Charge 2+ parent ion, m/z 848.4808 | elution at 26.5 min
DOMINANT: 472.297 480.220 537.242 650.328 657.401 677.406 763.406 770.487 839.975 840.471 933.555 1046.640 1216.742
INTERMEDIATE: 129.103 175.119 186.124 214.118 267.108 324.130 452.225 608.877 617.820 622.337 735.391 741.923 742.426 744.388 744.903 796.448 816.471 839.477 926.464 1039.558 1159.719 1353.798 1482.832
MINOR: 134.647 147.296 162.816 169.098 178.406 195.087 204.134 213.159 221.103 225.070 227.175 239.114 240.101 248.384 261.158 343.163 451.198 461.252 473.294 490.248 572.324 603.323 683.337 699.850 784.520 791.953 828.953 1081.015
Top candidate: NVEHGIIYIGKPSLR [99%]
Modifications: none
Molecular formula: C77H126N22O21
Calculated monoisotopic mass: 1694.9468 Da
Precursor error: +0.2 ppm
Neutral mass: 1694.947 Da
Order not shown by the fragments: N1-V2, G10-L14
Peak identities: 175.12 (y1), 186.12 (a2), 195.09 (internal HG), 214.12 (b2), 227.18 (internal II), 239.11 (internal EH-CO), 267.11 (internal EH), 324.13 (internal EHG), 343.16 (b3), 452.23 (a4), 480.22 (b4), 537.24 (b5), 608.88 (y11^2), 650.33 (b6), 657.40 (y6), 677.41 (y12^2), 741.92 (y13^2), 742.43 (y13^2 M+1), 763.41 (b7), 770.49 (y7), 839.48 (p-H2O^2), 839.98 (p-NH3^2), 840.47 (p-NH3^2 M+1), 926.46 (b8), 933.56 (y8), 1039.56 (b9), 1046.64 (y9), 1159.72 (y10), 1216.74 (y11), 1353.80 (y12), 1482.83 (y13)

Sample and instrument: Organism of origin: Homo sapiens. Experimental condition: run type: fraction series; strain: MHCC97H; material: cells; health: hepatocellular carcinoma; method: Q Exactive, data-dependent LC-MS/MS; fraction: fraction 11. Peptides were fragmented with HCD.